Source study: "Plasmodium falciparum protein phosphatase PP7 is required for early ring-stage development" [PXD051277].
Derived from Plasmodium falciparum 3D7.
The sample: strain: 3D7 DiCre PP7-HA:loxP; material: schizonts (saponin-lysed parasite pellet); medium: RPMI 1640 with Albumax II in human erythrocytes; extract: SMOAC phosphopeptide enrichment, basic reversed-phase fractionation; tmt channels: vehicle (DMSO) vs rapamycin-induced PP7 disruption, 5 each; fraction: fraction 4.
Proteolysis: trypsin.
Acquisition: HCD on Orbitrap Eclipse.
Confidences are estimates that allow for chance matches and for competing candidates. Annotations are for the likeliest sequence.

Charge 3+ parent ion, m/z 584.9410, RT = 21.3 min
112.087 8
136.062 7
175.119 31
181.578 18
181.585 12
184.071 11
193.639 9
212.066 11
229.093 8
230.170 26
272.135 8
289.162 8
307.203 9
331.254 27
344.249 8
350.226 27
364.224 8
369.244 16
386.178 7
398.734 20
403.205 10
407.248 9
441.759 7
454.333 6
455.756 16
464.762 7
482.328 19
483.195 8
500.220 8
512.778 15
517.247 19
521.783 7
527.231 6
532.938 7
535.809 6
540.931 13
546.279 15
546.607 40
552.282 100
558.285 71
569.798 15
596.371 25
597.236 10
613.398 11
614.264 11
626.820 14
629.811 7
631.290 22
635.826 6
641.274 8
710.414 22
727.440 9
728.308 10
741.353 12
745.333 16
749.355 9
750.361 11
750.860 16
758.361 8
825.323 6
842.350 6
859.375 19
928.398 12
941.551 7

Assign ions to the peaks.
112.09 imm(R-17), 175.12 y1, 193.64 b1^2, 229.09 int NN, 230.17 intact tag, 272.14 y2-17, 289.16 y2, 307.20 b3^2, 364.22 b4^2, 386.18 y3-17, 398.73 b5-98^2, 403.21 y3, 455.76 b6-98^2, 482.33 b2-17, 500.22 y4-17, 512.78 b7-98^2, 517.25 y4, 552.28 p-98^3, 569.80 b8-98^2, 596.37 b3-17, 613.40 b3, 614.26 y5-17, 626.82 b9-98^2, 631.29 y5, 710.41 b4-17, 727.44 b4, 728.31 y6-17, 745.33 y6, 842.35 y7-17, 859.38 y7, 928.40 y8-98

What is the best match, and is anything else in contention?
(+229.16)-RLNNS(+79.97)NNNNNNR (prob. 99%)

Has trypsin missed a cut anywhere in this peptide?
The sequence shows 1: after R1.

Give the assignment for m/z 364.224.
Assignment for m/z 364.224: b4^2, i.e. the first 4 residues (RLNN), charge 2+.

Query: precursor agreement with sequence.
The calculated m/z is 584.9411, so the error is -0.2 ppm.

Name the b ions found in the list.
b1, b3 and b4.